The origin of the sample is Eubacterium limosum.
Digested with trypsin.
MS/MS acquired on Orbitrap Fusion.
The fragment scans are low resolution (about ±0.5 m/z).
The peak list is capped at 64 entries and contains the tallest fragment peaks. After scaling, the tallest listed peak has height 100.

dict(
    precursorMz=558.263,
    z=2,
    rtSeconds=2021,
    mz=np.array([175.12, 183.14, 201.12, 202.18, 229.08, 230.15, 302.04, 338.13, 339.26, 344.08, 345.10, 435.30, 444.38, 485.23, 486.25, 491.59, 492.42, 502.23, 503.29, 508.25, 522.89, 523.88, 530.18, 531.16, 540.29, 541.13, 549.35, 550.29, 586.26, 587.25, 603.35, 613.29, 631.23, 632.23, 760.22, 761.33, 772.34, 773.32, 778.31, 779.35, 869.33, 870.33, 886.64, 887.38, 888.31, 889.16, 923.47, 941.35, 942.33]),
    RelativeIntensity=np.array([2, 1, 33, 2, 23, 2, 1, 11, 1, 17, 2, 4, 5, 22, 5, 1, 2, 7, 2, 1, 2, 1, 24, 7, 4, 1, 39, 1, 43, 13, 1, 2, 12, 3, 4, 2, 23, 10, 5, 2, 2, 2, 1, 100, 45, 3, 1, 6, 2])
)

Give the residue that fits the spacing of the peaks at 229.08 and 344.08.
The residue matching the gap of 115.00 is aspartate (D), residue mass 115.03.

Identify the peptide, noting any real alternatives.
1. DIDWTFYR: 99%

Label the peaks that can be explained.
175.12 = y1 | 201.12 = a2 | 229.08 = b2 | 338.13 = y2 | 344.08 = b3 | 435.30 = y6-H2O(2+) | 444.38 = y6(2+) | 485.23 = y3 | 486.25 = y3 isotope | 502.23 = a4 | 530.18 = b4 | 531.16 = b4 isotope | 549.35 = p-H2O(2+) | 586.26 = y4 | 587.25 = y4 isotope | 613.29 = b5-H2O | 631.23 = b5 | 632.23 = b5 isotope | 760.22 = b6-H2O | 761.33 = b6-H2O isotope | 772.34 = y5 | 773.32 = y5 isotope | 778.31 = b6 | 779.35 = b6 isotope | 869.33 = y6-H2O | 887.38 = y6 | 888.31 = y6 isotope | 941.35 = b7 | 942.33 = b7 isotope